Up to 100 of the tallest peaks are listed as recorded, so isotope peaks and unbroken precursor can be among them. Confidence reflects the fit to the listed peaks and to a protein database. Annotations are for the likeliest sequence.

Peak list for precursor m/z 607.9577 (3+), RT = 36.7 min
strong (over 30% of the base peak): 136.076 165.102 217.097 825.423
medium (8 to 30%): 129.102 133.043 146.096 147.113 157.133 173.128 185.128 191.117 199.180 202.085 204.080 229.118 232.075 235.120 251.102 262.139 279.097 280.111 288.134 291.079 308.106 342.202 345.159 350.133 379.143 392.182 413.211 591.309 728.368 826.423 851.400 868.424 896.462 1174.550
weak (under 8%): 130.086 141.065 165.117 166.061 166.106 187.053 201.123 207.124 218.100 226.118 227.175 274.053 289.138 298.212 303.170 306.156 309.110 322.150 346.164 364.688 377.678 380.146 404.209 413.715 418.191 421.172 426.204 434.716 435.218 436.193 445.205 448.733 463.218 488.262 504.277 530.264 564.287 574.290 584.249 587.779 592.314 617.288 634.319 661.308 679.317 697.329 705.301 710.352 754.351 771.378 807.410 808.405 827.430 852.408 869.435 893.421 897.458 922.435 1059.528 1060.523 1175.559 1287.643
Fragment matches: no ion series assigned
Proposed peptide: unassigned
Observed mass: 1820.851 Da

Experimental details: Digest: trypsin. Fragmentation by HCD.